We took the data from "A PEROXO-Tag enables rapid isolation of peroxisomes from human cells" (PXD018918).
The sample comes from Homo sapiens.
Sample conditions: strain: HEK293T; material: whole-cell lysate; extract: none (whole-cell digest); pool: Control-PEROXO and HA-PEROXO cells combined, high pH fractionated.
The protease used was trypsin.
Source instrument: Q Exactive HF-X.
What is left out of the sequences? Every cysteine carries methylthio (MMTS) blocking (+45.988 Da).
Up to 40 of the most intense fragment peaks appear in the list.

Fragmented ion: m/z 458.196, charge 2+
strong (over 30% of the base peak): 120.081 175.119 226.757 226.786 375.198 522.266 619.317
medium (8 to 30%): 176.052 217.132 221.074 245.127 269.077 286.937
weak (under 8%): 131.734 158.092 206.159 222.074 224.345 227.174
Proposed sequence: FCPFAER, secure, 98%
Modified residues: only the fixed ones
Molecular formula: C41H58N10O10S2
Theoretical neutral mass: 914.3779 Da
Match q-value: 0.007
Protein match: Glutathione S-transferase omega-1 (GSTO1, P78417)
Position in protein: 31-37
Order taken from the database: F1-C2, A5-E6
Labelled peaks: 175.119 is y1 | 375.198 is y3 | 522.266 is y4 | 619.317 is y5 | 158.092 is y1-NH3 | 269.077 is a2 | 217.132 is PF-CO internal | 245.127 is PF internal | 120.081 is imm. F